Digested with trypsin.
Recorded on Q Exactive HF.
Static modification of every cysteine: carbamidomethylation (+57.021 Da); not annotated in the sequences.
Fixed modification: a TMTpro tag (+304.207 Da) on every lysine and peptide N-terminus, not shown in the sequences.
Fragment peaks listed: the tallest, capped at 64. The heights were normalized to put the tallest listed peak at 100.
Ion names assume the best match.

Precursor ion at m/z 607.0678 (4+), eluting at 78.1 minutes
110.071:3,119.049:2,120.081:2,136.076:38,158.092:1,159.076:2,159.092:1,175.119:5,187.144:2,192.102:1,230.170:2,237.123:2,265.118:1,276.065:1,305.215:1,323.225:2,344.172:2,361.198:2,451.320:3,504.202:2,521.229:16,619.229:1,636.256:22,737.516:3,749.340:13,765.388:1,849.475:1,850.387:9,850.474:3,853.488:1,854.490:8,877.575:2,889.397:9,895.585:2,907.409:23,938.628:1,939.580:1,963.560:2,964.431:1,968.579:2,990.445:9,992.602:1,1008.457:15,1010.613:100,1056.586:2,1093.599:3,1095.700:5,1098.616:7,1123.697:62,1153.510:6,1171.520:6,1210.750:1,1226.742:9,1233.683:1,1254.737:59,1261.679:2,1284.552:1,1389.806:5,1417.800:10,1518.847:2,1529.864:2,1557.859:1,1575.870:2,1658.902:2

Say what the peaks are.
[(175.119, "y1 +R"), (361.198, "y2 +W"), (521.229, "y3 +C"), (636.256, "y4 +D"), (749.340, "y5 +L"), (850.387, "y6 +T"), (907.409, "y7 +G"), (1008.457, "y8 +T"), (1171.520, "y9 +Y"), (737.516, "b1 +K"), (895.585, "b3 +GT"), (1010.613, "b4 +D"), (1123.697, "b5 +I"), (1254.737, "b6 +M"), (1417.800, "b7 +Y"), (1518.847, "b8 +T"), (1575.870, "b9 +G"), (158.092, "y1-NH3"), (344.172, "y2-NH3"), (504.202, "y3-NH3"), (619.229, "y4-NH3"), (889.397, "y7-H2O"), (990.445, "y8-H2O"), (1153.510, "y9-H2O"), (1284.552, "y10-H2O"), (877.575, "b3-H2O"), (992.602, "b4-H2O"), (1557.859, "b9-H2O"), (1658.902, "b10-H2O"), (1095.700, "a5"), (1226.742, "a6"), (1389.806, "a7"), (159.076, "internal GT"), (237.123, "internal YT-CO"), (265.118, "internal YT"), (276.065, "internal DC"), (136.076, "imm. Y"), (159.092, "imm. W"), (305.215, "intact tag")]

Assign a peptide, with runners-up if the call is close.
KGTDIMYTGTLDCWR
Match probability: 99%

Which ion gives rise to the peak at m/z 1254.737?
m/z 1254.737 is labelled b6, which refers to the first 6 residues (KGTDIM), charge 1+.

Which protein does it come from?
ADP/ATP translocase 2 (Slc25a5, Q09073), residues 245 to 259; it is shared, with other genes numbering 1.